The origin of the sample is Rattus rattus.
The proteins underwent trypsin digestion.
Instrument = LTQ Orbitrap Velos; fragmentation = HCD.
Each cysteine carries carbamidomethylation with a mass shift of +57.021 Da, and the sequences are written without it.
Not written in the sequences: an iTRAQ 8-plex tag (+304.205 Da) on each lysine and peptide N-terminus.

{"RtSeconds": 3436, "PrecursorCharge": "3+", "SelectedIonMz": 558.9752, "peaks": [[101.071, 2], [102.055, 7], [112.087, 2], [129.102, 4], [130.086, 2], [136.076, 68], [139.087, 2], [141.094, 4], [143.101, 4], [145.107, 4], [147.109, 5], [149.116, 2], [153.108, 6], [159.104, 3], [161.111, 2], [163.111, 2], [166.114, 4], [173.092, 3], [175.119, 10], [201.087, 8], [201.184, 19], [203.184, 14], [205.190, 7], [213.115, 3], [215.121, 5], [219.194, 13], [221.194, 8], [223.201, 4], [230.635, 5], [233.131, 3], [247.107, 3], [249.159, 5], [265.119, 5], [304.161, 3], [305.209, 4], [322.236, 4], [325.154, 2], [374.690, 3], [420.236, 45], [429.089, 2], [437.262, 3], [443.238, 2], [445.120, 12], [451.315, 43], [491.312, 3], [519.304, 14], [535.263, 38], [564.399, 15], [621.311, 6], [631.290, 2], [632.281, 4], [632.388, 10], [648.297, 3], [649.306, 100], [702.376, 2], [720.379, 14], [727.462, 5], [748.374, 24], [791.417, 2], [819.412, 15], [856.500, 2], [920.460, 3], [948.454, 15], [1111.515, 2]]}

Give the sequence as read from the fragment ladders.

The precursor appears at m/z 558.9752 with charge 3+; its neutral mass is 1673.904 Da.

y-ion series, C-terminus onward, starting at 19.018 (water plus a proton):
y1 451.315: +432.297 = K(+304.21)
y2 564.399: +113.084 = L/I
y3 727.462: +163.063 = Y
y4 856.500: +129.038 = E
Between the last y ion and the whole peptide (MH+): 818.41 = an unresolved gap

b ladder (N-terminus first), start = proton (1.007):
b1 420.236: +419.229 = D with the terminal +304.21
b2 535.263: +115.027 = D
b3 649.306: +114.043 = N
b4 748.374: +99.068 = V
b5 819.412: +71.038 = A
b6 948.454: +129.042 = E
b7 1111.515: +163.061 = Y
What remains between the final b ion and the whole peptide (MH+, less water)? 545.39 = possibly K(+304.21) + L/I (order not shown)

Peptide: DDNVAEYLK | calculated mass: 1673.909 Da. These steps cannot tell L from I.

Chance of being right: 99%
Labelled peaks: 451.315 -> y1 | 564.399 -> y2 | 727.462 -> y3 | 856.500 -> y4 | 420.236 -> b1 | 535.263 -> b2 | 649.306 -> b3 | 748.374 -> b4 | 819.412 -> b5 | 948.454 -> b6 | 1111.515 -> b7 | 631.290 -> b3-H2O | 632.281 -> b3-NH3 | 621.311 -> a3 | 720.379 -> a4 | 791.417 -> a5 | 920.460 -> a6 | 173.092 -> int(AE-CO) | 201.087 -> int(AE) | 102.055 -> immonium E | 136.076 -> immonium Y | 305.209 -> intact tag